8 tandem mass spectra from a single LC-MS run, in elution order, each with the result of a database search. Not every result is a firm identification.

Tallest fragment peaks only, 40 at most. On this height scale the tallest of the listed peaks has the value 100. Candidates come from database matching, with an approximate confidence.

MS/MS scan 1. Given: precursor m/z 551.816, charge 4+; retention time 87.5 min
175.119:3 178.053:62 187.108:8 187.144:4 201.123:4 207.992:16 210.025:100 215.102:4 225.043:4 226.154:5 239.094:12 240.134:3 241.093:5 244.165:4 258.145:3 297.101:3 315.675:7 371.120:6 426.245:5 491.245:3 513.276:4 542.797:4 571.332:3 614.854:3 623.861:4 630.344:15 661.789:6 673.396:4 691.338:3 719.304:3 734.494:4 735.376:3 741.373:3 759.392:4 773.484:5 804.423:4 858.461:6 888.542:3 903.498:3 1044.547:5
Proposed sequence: IGPKKPLPDNVSVVEPKEEK at M+1
Assignment confidence: fairly confident
Residues whose order the peaks leave open: I1-L7, P8-V11, P16-K20
Annotation: 630.344 (y5), 315.675 (y5^2), 759.392 (y6 +E), 858.461 (y7 +V), 1044.547 (y9 +SV), 735.376 (y13^2), 734.494 (b7), 623.861 (b12^2), 673.396 (b13^2 +V), 258.145 (y2-H2O), 741.373 (y6-H2O), 571.332 (b11-H2O^2), 614.854 (b12-H2O^2)

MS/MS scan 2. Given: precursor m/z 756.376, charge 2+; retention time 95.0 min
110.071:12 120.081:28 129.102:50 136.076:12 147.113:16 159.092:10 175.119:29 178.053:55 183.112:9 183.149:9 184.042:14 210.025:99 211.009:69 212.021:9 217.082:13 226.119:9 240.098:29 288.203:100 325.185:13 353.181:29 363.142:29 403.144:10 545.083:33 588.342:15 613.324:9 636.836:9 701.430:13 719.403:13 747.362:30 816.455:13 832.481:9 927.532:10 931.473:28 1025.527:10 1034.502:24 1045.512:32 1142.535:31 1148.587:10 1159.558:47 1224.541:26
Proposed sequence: AN[Ammonia-loss]ALNNDDLGKDLR
Assignment confidence: leaning
Annotation: 175.119 (y1 +R), 288.203 (y2 +L), 588.342 (y5 +GKD), 701.430 (y6 +L), 816.455 (y7 +D), 931.473 (y8 +D), 1045.512 (y9 +N), 1159.558 (y10 +N), 636.836 (y11^2 +L), 240.098 (b3 +AN[Ammonia-loss]A), 353.181 (b4 +L), 1224.541 (b12), 1142.535 (y10-NH3), 325.185 (a4), 747.362 (precursor-H2O^2)

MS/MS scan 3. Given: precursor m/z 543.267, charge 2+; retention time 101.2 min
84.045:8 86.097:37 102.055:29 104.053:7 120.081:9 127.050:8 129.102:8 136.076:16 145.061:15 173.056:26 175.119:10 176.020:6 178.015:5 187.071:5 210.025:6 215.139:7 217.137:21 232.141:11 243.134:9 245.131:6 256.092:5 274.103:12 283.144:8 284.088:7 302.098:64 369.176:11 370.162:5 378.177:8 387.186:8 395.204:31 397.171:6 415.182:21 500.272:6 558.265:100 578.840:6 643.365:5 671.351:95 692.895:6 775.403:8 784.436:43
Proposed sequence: N[Deamidated]GELLYYGR
Assignment confidence: confident
Residues whose order the peaks leave open: N1-G2
Annotation: 175.119 (y1 +R), 232.141 (y2 +G), 395.204 (y3 +Y), 558.265 (y4 +Y), 671.351 (y5 +L), 784.436 (y6 +L), 173.056 (b2 +N[Deamidated]G), 302.098 (b3 +E), 415.182 (b4 +L), 378.177 (y3-NH3), 284.088 (b3-H2O), 397.171 (b4-H2O), 145.061 (a2), 274.103 (a3), 387.186 (a4), 187.071 (internal GE), 215.139 (internal EL-CO), 243.134 (internal EL), 84.045 (Imm-E-H2O), 86.097 (Imm-L/I), 102.055 (Imm-E), 136.076 (Imm-Y)

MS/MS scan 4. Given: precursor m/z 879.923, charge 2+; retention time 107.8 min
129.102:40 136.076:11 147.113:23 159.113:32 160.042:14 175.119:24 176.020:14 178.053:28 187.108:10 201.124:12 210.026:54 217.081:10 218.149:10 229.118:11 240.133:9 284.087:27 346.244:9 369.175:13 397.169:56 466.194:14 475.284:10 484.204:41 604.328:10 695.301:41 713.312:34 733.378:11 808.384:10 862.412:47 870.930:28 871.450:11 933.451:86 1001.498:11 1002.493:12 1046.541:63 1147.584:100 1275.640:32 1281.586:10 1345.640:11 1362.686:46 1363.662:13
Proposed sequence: AN[Ammonia-loss]DLSQTLAEEEEKAK
Assignment confidence: leaning
Annotation: 147.113 (y1 +K), 218.149 (y2 +A), 346.244 (y3 +K), 475.284 (y4 +E), 604.328 (y5 +E), 733.378 (y6 +E), 862.412 (y7 +E), 933.451 (y8 +A), 1046.541 (y9 +L), 1147.584 (y10 +T), 1275.640 (y11 +Q), 1362.686 (y12 +S), 284.087 (b3 +AN[Ammonia-loss]D), 397.169 (b4 +L), 484.204 (b5 +S), 713.312 (b7 +QT), 129.102 (y1-H2O), 201.124 (y2-NH3), 1345.640 (y12-NH3), 466.194 (b5-H2O), 695.301 (b7-H2O), 808.384 (b8-H2O), 369.175 (a4), 229.118 (internal DL)

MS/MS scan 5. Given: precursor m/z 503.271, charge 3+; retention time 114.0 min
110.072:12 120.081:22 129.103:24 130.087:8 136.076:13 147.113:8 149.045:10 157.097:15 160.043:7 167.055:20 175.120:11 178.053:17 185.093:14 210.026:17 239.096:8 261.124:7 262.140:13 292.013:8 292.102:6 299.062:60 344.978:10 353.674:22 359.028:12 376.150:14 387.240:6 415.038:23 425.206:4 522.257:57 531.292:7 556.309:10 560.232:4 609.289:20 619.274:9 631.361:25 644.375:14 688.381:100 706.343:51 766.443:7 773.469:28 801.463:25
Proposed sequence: LRVFDGIPSPYDK at M+1
Assignment confidence: confident
Residues whose order the peaks leave open: L1-D5
Annotation: 147.113 (y1 +K), 262.140 (y2 +D), 425.206 (y3 +Y), 522.257 (y4 +P), 609.289 (y5 +S), 706.343 (y6 +P), 353.674 (y6^2), 631.361 (b5), 688.381 (b6 +G), 801.463 (b7 +I), 129.103 (y1-H2O), 130.087 (y1-NH3), 773.469 (a7), 157.097 (internal PS-CO), 185.093 (internal PS), 261.124 (internal PY), 376.150 (internal PYD), 120.081 (Imm-F), 136.076 (Imm-Y)

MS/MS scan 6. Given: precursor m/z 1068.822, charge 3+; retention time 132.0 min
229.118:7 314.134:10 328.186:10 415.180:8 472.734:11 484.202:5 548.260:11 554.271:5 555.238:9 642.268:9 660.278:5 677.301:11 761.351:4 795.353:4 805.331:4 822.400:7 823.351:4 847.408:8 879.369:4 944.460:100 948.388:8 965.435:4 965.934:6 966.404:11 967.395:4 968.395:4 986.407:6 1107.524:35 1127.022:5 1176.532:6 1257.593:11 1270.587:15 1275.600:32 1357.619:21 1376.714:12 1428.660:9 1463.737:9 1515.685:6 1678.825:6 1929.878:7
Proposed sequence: FN[Deamidated]GTGQC[Carbamidomethyl]LSPLVPTDTSASYYPGIEGC[Carbamidomethyl]GVR
Assignment confidence: leaning
Annotation: 548.260 (y5), 677.301 (y6 +E), 847.408 (y8 +GI), 944.460 (y9 +P), 472.734 (y9^2), 1107.524 (y10 +Y), 554.271 (y10^2), 1270.587 (y11 +Y), 1357.619 (y12 +S), 1428.660 (y13 +A), 1515.685 (y14 +S), 1929.878 (y18), 965.435 (y18^2), 879.369 (b8), 966.404 (b9 +S), 1176.532 (b11 +PL), 1275.600 (b12 +V), 660.278 (y6-NH3), 948.388 (b9-H2O), 1257.593 (b12-H2O), 314.134 (internal PTD), 415.180 (internal PTDT), 965.934 (y18^2 M+1)

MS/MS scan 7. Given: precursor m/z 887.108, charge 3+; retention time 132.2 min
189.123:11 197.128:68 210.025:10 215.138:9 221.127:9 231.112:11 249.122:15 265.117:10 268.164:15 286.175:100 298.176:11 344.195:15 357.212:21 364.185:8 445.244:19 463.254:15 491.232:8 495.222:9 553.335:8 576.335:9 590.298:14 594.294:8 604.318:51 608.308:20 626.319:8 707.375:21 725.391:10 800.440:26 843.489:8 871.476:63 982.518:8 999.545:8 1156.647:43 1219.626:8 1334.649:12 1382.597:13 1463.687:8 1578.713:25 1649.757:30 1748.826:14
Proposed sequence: FTITYVADEN[Deamidated]GYQPQGAHLPVAPVA
Assignment confidence: leaning
Annotation: 189.123 (y2 +VA), 286.175 (y3 +P), 357.212 (y4 +A), 553.335 (y6 +PV), 1156.647 (y12), 249.122 (b2 +FT), 463.254 (b4 +IT), 626.319 (b5 +Y), 725.391 (b6 +V), 268.164 (y3-H2O), 231.112 (b2-H2O), 344.195 (b3-H2O), 445.244 (b4-H2O), 608.308 (b5-H2O), 707.375 (b6-H2O), 221.127 (a2), 197.128 (internal PV), 215.138 (internal TI), 265.117 (internal TY), 364.185 (internal TYV), 491.232 (internal PQGAH), 604.318 (internal PQGAHL)

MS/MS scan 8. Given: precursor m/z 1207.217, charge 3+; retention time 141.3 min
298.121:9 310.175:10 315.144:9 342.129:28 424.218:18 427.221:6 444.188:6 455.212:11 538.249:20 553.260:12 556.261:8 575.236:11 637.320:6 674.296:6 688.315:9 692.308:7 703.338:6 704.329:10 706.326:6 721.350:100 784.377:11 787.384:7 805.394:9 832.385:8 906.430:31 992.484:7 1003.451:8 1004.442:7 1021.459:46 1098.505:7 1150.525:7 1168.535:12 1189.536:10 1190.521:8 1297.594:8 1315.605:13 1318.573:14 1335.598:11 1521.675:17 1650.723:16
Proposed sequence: VSLTC[Carbamidomethyl]MITDFFPEDITVEWQWN[Deamidated]GQPAENYK
Assignment confidence: fairly confident
Residues whose order the peaks leave open: V1-M6, T8-D9, P12-V17, Q20-Q24, P25-A26, Y29-K30
Annotation: 310.175 (y2 +YK), 424.218 (y3 +N), 553.260 (y4 +E), 721.350 (y6 +PA), 1335.598 (y11), 1521.675 (y12 +W), 1650.723 (y13 +E), 692.308 (b6), 805.394 (b7 +I), 1021.459 (b9 +TD), 1168.535 (b10 +F), 1315.605 (b11 +F), 703.338 (y6-H2O), 704.329 (y6-NH3), 832.385 (y7-NH3), 1189.536 (y10-H2O), 1190.521 (y10-NH3), 1318.573 (y11-NH3), 674.296 (b6-H2O), 787.384 (b7-H2O), 1003.451 (b9-H2O), 1150.525 (b10-H2O), 1297.594 (b11-H2O), 315.144 (internal WQ), 342.129 (internal PED), 444.188 (internal EWQ), 455.212 (internal PEDI), 556.261 (internal PEDIT)

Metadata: Sample origin: Drosophila melanogaster. Conditions of this sample: material: whole larvae lysate; extract: anti-Myc immunoprecipitation. The digestion used trypsin. Mass spectrometer: Q Exactive.